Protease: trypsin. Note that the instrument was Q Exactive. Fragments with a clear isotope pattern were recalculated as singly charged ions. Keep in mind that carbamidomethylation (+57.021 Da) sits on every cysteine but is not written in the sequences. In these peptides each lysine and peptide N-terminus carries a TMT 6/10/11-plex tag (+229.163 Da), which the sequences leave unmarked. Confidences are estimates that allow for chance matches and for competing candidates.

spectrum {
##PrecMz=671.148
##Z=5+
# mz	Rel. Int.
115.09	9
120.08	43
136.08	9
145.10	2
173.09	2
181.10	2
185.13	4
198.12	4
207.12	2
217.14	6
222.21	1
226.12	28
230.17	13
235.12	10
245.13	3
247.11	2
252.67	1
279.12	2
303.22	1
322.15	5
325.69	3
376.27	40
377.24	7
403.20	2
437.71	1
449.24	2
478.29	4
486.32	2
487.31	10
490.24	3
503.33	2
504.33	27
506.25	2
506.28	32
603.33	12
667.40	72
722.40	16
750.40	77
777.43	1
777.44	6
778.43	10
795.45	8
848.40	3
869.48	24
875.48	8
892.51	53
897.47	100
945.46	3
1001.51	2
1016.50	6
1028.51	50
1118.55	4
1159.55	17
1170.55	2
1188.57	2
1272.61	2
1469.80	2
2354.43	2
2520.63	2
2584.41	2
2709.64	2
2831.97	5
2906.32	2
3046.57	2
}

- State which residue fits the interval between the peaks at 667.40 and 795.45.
  Delta = 128.05; match: glutamine (Q) (residue mass 128.06).

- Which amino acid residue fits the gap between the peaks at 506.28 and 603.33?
  The match is proline (P): gap 97.05, residue mass 97.05.

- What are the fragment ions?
  376.27 is y1 | 504.33 is y2 | 252.67 is y2++ | 667.40 is y3 | 795.45 is y4 | 892.51 is y5 | 377.24 is b1 | 506.28 is b2 | 603.33 is b3 | 750.40 is b4 | 897.47 is b5 | 1028.51 is b6 | 1159.55 is b7 | 486.32 is y2-H2O | 487.31 is y2-NH3 | 325.69 is y3-NH3++ | 777.44 is y4-H2O | 778.43 is y4-NH3 | 875.48 is y5-NH3 | 478.29 is a2 | 722.40 is a4 | 869.48 is a5 | 145.10 is int. AT-CO | 173.09 is int. AT | 185.13 is int. IA | 198.12 is int. PQ-CO | 207.12 is int. PH-CO | 226.12 is int. PQ | 235.12 is int. PH | 245.13 is int. PF | 279.12 is int. FM | 322.15 is int. PHS | 490.24 is int. PAPHS | 120.08 is immonium F | 136.08 is immonium Y | 230.17 is cleaved tag

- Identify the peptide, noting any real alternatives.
  FEPFFMMIATPAPHSPWTAAPQYQK
Estimated probability: 0.99

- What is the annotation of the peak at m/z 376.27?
  m/z: 376.27 | Ion: y1 | Description: the last residue (K), charge 1+